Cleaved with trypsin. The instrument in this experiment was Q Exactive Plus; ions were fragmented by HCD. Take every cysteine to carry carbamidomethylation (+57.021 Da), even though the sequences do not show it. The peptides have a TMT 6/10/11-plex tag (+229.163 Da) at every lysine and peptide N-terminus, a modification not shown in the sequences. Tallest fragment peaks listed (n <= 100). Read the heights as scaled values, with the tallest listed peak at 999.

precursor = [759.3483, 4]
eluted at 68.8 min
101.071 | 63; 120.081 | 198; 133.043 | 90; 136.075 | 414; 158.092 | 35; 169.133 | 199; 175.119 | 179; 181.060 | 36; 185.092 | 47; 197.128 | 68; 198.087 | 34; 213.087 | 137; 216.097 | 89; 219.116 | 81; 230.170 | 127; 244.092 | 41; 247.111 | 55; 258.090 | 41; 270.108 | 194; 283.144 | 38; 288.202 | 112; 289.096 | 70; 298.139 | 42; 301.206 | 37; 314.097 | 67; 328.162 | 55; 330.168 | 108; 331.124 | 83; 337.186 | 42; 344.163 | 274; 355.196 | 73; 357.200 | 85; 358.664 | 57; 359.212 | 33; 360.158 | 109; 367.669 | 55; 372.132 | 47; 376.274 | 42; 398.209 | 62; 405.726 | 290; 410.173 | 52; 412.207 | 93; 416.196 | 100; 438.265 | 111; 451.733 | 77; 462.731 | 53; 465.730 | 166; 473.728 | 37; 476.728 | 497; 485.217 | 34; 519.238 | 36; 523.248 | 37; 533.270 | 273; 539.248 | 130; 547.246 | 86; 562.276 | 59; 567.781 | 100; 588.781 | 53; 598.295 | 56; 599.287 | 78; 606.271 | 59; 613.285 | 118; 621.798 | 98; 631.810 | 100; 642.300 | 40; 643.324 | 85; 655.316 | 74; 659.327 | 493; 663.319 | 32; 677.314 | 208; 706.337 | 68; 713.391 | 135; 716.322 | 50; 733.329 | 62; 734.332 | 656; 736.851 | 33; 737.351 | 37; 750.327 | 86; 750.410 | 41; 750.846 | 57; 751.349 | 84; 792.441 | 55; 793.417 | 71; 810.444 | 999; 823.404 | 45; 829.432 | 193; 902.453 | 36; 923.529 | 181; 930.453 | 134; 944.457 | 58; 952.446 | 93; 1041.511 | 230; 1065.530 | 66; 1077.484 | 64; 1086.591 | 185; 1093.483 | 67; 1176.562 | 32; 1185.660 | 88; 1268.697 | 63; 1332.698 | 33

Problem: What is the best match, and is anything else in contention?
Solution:
  AHCGPAELCQFYSQDPDGLPCNLR | confident

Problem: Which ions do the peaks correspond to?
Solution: b7++ = 476.728 | y5 = 659.327 | imm Y = 136.075 | b8++ = 533.270 | y9 = 1041.511 | b10++ = 677.314 | imm F = 120.081 | internal PDG = 270.108 | y7 = 829.432 | y1 = 175.119 | whole tag = 230.170 | b9++ = 613.285 | y2 = 288.202 | b2 = 438.265 | y5++ = 330.168 | b6++ = 412.207 | b7 = 952.446 | imm C(cam) = 133.043 | b11++ isotope = 751.349 | internal SQD = 331.124 | b4 = 655.316 | b8 = 1065.530 | imm Q = 101.071 | y4 = 562.276 | y8 = 944.457 | b11++ = 750.846 | b3 = 598.295 | b4++ = 328.162 | internal PCN = 372.132 | b6 = 823.404 | internal PAE = 298.139 | y5-NH3 = 642.300 | b1 = 301.206 | y1-NH3 = 158.092 | internal LPCN = 485.217

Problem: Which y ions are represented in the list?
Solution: y1, y2, y4, y5, y7, y8 and y9.

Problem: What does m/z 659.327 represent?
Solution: m/z 659.327 corresponds to y5, i.e. the last 5 residues (PCNLR), charge 1+.

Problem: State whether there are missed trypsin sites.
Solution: Count: 0.

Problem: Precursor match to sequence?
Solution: Theoretical m/z = 759.3506, thus error = -3.1 ppm.